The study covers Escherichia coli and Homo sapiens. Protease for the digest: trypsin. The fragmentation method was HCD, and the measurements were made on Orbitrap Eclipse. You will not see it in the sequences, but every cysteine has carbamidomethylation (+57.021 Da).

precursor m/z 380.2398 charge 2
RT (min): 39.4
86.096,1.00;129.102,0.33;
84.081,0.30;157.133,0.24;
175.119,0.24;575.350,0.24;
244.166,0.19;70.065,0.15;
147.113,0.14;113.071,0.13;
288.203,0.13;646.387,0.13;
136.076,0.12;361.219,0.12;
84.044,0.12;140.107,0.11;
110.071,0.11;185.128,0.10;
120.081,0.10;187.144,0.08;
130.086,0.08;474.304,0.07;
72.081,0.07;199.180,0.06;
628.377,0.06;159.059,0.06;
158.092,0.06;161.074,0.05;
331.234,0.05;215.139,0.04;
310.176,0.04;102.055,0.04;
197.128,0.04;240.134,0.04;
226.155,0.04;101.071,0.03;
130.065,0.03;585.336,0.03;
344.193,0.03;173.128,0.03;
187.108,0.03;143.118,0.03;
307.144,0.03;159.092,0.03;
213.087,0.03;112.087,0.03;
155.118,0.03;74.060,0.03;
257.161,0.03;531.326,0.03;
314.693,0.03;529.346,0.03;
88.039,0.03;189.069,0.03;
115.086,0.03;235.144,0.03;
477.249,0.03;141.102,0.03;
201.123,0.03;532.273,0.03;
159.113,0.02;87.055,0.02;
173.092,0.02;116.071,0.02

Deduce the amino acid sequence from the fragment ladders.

The precursor m/z of 380.2398 at charge 2+ translates to a neutral mass of 758.465 Da.

Reading from the C-terminal end, the y series starts at water plus a proton (19.018):
y1 175.119: +156.101 = R
y3 361.219: +186.100 = a gap (could be S + V, in either order)
y4 474.304: +113.085 = L/I
y5 575.350: +101.046 = T
y6 646.387: +71.037 = A
Final y -> MH+: 113.09 = L/I

These steps get as far as LATL[186.100]R, leaving the gaps open. Leu and Ile weigh the same, so both are written L.

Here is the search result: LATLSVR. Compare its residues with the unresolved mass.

The gap of 186.100 is SV, calculated 186.100.
Whole peptide: calculated 758.465 Da, measured 758.465.

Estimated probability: 99%
Labelled peaks: 72.081 [imm. V] | 74.060 [imm. T] | 86.096 [imm. L/I] | 112.087 [imm. R-NH3] | 157.133 [a2] | 158.092 [y1-NH3] | 159.113 [int SV-CO] | 173.092 [int AT] | 173.128 [int LS-CO] | 175.119 [y1] | 185.128 [b2] | 187.108 [int SV] | 187.144 [int TL-CO] | 197.128 [int TL-H2O] | 201.123 [int LS] | 215.139 [int TL] | 257.161 [y2-NH3] | 314.693 [y6-H2O^2] | 344.193 [y3-NH3] | 361.219 [y3] | 474.304 [y4] | 575.350 [y5] | 628.377 [y6-H2O] | 646.387 [y6]